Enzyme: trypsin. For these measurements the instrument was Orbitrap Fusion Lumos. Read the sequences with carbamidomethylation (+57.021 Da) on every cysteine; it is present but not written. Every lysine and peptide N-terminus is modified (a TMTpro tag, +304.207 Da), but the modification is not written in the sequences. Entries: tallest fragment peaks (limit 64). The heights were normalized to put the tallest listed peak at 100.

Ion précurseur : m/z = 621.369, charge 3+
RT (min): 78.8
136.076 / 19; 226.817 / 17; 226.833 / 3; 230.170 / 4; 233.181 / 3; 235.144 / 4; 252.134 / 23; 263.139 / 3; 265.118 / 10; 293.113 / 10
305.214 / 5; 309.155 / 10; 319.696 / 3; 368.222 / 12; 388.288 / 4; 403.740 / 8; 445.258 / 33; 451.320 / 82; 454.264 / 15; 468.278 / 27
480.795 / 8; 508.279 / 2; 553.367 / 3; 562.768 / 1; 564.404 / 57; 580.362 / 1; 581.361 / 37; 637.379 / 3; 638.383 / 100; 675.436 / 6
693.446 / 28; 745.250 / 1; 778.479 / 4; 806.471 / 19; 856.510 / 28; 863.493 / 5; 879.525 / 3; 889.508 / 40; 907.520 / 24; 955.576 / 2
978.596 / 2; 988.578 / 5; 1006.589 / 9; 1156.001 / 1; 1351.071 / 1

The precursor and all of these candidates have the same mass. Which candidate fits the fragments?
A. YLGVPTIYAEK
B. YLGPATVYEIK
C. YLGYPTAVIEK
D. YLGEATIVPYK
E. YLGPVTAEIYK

Chosen: B (YLGPATVYEIK). b and y ions matched: 5 for A, 11 for B, 6 for C, 4 for D and 6 for E.

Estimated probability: 0.99
Marked peaks: 136.076 = Imm-Y, 235.144 = internal VY-CO, 263.139 = internal VY, 265.118 = internal YE-CO, 293.113 = internal YE, 305.214 = intact tag, 451.320 = y1+, 468.278 = b1+, 553.367 = a2+, 564.404 = y2+, 581.361 = b2+, 638.383 = b3+, 675.436 = y3-H2O+, 693.446 = y3+, 778.479 = a5+, 806.471 = b5+, 856.510 = y4+, 879.525 = a6+, 889.508 = b6-H2O+, 907.520 = b6+, 955.576 = y5+, 978.596 = a7+, 988.578 = b7-H2O+, 1006.589 = b7+